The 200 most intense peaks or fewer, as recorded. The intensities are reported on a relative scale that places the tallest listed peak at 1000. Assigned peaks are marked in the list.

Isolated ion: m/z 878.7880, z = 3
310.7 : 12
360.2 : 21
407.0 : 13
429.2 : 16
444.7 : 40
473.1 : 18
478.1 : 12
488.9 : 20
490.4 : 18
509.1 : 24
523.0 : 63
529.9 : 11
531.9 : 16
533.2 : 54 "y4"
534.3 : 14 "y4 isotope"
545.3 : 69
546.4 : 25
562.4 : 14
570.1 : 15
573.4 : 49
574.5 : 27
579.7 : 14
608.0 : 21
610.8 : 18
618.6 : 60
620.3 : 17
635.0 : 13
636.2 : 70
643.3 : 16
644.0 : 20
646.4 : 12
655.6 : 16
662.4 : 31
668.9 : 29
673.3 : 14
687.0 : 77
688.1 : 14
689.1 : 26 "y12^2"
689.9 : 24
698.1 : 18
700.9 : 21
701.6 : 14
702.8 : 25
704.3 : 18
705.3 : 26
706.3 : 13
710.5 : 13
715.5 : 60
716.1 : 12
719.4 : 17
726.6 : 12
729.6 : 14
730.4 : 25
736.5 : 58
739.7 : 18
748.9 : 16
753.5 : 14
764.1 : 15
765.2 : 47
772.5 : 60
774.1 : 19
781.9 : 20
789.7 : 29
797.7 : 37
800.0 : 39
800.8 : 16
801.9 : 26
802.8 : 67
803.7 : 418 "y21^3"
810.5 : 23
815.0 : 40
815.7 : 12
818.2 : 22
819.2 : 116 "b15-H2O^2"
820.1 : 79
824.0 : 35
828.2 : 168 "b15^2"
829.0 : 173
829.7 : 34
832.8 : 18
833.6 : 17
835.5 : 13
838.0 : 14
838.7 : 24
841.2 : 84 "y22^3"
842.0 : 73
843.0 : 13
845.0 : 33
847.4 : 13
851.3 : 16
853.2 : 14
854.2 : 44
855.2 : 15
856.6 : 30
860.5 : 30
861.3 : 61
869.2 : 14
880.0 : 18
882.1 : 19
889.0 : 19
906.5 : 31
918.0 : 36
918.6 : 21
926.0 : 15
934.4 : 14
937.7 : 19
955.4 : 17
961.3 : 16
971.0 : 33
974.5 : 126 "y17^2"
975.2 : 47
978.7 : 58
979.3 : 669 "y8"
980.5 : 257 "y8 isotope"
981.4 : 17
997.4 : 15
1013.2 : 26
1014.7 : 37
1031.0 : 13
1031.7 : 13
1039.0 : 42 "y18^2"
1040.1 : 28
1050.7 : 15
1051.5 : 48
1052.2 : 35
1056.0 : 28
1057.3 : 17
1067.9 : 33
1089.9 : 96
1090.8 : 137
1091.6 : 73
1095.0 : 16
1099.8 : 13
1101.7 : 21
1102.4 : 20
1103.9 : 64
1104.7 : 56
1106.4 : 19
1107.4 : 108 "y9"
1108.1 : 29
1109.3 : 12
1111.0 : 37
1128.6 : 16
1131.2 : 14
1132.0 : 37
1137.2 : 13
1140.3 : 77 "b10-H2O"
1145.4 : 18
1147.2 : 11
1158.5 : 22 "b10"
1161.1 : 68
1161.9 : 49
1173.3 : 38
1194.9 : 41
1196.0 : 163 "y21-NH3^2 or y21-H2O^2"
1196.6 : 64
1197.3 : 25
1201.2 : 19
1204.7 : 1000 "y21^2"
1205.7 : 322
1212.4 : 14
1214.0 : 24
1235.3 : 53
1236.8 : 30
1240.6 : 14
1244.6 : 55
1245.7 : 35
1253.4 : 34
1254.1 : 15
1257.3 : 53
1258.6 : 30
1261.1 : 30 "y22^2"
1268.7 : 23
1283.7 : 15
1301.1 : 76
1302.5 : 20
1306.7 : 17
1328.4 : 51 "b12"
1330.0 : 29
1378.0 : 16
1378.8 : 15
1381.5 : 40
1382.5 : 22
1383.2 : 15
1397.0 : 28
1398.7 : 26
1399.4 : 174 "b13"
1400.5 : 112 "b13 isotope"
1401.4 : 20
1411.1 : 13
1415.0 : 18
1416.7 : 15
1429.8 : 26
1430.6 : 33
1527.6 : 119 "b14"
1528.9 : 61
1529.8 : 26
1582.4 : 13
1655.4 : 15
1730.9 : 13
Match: IISDEEIKETVAAKQPYGEWAEK (99%)
Modifications: none
Formula: C118H184N28O40
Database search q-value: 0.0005
Protein: Glutamate synthase (NADH) large subunit (C8U37_10539, A0A2T5IMV9)
Order not fixed by the main ion series: S3-E5, I7-T10, P16-E19, W20-K23

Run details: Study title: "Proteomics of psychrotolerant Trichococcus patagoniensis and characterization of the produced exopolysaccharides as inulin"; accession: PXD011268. The sample was prepared from Trichococcus patagoniensis. Sample conditions: strain: DSM 18806T; material: cells; treatment: growth at 30 °C; extract: French press lysate, in-gel tryptic digest; fraction: gel slice a. Protein digestion was performed with trypsin. Precursors were fragmented using CID; instrument: LTQ Orbitrap. Low-resolution MS/MS; allow 0.5 m/z on fragment masses.